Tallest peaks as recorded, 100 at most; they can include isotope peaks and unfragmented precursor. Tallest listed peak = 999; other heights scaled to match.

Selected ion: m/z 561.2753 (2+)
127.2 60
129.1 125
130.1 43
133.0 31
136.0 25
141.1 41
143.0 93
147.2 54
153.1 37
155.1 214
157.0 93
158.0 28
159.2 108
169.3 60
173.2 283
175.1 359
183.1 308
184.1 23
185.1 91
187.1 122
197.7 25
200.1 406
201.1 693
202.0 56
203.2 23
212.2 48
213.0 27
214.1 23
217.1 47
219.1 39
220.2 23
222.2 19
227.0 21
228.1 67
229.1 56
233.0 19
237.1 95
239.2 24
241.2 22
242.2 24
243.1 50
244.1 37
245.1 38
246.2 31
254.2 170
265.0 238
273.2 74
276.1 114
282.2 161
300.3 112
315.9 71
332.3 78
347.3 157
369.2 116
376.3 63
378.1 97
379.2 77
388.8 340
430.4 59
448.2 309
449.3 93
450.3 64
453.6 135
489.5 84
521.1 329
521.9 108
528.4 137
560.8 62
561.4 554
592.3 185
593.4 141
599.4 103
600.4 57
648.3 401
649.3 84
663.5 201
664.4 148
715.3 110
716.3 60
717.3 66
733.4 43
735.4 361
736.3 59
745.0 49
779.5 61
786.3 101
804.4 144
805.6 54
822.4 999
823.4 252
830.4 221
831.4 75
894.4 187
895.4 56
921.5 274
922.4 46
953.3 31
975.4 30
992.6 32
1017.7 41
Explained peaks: y1 175.1; y3 347.3; y4 448.2; y6 648.3; y7 735.4; y8 822.4; y9 921.5; y10 992.6; b2 201.1; b3 300.3; y2-NH3 273.2; y7-H2O 717.3; b2-H2O 183.1; b3-H2O 282.2; b4-H2O 369.2; a2 173.2; y4 isotope 449.3; y6 isotope 649.3; y7 isotope 736.3; y8 isotope 823.4; y9 isotope 922.4
Peptide candidates:
#1 EAVSSSLTGDR | 0.99
Chemical formula: C44H76N14O20
Calculated mass: 1120.5360 Da
Precursor error: +0.0 ppm
Intensity explained: 42%
Backbone bonds with an ion: 8 of 10
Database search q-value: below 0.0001
Taxon: Mycolicibacterium smegmatis

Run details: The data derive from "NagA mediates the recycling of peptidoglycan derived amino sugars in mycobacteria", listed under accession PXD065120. Sample source (organism): Mycolicibacterium smegmatis. Experimental condition: material: whole cells; medium: Middlebrook 7H9; time: mid-exponential phase (OD600 0.8); genotype: nagA deletion mutant. Proteolysis: trypsin. Analysis was carried out on Orbitrap Fusion. MS2 resolution: low (0.5 m/z tolerance).